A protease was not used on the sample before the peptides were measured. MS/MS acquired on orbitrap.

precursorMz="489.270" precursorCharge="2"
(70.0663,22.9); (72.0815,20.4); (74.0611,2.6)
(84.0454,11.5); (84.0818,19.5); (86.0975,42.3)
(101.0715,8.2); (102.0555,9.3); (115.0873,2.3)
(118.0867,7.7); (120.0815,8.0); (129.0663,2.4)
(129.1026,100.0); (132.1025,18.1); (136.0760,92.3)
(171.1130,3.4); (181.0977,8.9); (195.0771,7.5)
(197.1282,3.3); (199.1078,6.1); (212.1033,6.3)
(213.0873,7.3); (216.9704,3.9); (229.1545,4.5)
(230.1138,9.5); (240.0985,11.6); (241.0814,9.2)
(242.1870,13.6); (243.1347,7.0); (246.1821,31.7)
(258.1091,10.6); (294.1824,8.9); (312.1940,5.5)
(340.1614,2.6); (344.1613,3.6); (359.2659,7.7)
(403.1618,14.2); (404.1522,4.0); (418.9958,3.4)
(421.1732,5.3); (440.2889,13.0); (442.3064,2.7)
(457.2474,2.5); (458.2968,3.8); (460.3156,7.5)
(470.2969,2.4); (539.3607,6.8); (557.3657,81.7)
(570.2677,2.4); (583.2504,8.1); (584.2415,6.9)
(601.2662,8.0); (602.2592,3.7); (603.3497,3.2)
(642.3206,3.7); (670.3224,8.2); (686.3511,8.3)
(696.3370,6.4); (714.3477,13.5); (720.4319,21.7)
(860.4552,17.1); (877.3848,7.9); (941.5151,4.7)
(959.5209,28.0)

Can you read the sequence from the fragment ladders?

Precursor m/z = 489.270, charge = 2+, neutral mass = 976.525 Da.

Stepping through the y ions from the C-terminus, beginning from water plus a proton (19.018):
y1 118.0867: +99.0689 = V
y2 246.1821: +128.0954 = K
y3 359.2659: +113.0838 = L/I
y4 460.3156: +101.0497 = T
y5 557.3657: +97.0501 = P
y6 720.4319: +163.0662 = Y
The whole peptide (MH+) lies 257.10 above the last y ion, matching maybe A + W, or E + Q; order not shown

b ions in order from the N-terminus, measured from a proton (1.007):
b2 258.1091: +257.1018 = maybe A + W, or E + Q; order not shown
b3 421.1732: +163.0641 = Y
b? 860.4552: +439.2820 = a gap of unknown composition
End of the b ladder to MH+ - H2O: 99.07 = V

The steps fix [257.1018 Da]YPTLKV, where a mass stands for residues that they leave open. Read L as L or I.

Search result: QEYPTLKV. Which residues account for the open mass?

Gap 257.1018 -> QE (257.101)
Total: 976.523 Da calculated, 976.525 Da from the precursor.

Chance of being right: 0.99
Annotation: P immonium at 70.0663; V immonium at 72.0815; T immonium at 74.0611; E-H2O immonium at 84.0454; K-NH3 immonium at 84.0818; L/I immonium at 86.0975; a1 at 101.0715; E immonium at 102.0555; y1 at 118.0867; Y immonium at 136.0760; internal PT-CO at 171.1130; internal PT-H2O at 181.0977; internal PT at 199.1078; y2-NH3 at 229.1545; a2 at 230.1138; b2-H2O at 240.0985; b2-NH3 at 241.0814; internal LK at 242.1870; y2 at 246.1821; b2 at 258.1091; internal PTL-H2O at 294.1824; internal PTL at 312.1940; y3 at 359.2659; b3-H2O at 403.1618; b3 at 421.1732; internal PTLK at 440.2889; y4-H2O at 442.3064; y4 at 460.3156; y5-H2O at 539.3607; y5 at 557.3657; b5-H2O at 601.2662; b6-H2O at 714.3477; y6 at 720.4319; b7 at 860.4552